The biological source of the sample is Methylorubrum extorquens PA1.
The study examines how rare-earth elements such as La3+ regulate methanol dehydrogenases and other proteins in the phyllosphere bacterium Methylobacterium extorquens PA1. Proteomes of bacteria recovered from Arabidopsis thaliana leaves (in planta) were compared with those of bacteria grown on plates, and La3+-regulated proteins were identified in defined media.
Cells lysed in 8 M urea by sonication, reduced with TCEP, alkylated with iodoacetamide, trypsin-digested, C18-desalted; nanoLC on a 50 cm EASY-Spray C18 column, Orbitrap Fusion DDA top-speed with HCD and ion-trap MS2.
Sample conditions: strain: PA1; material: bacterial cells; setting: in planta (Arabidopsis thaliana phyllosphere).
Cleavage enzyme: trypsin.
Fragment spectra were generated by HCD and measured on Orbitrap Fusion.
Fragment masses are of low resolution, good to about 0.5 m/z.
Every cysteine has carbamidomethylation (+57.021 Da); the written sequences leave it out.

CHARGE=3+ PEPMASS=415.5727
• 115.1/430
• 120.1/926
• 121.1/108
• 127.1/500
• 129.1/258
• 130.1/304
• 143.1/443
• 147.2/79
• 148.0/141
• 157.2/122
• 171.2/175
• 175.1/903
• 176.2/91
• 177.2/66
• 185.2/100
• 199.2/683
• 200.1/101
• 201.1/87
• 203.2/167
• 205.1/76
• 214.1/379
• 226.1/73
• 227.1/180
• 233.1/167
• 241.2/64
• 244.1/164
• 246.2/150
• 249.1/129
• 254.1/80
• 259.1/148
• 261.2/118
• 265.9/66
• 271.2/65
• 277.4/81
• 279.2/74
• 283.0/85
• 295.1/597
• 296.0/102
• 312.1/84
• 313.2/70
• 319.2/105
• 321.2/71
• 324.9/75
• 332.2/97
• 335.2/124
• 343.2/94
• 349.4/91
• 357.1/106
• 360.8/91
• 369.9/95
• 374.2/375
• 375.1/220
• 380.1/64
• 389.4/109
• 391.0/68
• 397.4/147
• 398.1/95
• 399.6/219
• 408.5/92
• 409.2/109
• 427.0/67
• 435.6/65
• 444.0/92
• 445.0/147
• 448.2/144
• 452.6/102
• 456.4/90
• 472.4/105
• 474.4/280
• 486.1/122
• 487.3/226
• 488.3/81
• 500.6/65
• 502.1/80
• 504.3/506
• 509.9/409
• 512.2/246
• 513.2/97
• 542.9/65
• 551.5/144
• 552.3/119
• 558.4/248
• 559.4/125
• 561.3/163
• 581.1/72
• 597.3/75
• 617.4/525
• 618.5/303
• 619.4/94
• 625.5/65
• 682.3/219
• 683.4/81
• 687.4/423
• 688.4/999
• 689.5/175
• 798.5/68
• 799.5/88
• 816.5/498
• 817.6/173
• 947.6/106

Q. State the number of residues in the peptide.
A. Its length is 11 residues.

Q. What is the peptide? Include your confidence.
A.
- LLAMEEALAKR 99%

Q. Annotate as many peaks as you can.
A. 175.1 -> y1 +R, 374.2 -> y3 +AK, 487.3 -> y4 +L, 816.5 -> y7 +EEA, 947.6 -> y8 +M, 474.4 -> y8 2+, 509.9 -> y9 2+ +A, 227.1 -> b2 +LL, 798.5 -> y7-H2O, 199.2 -> a2, 558.4 -> y5 or b5, 687.4 -> y6 or b6, 488.3 -> y4 isotope, 817.6 -> y7 isotope

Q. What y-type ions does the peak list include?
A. y1, y3, y4, y7, y8 and y9.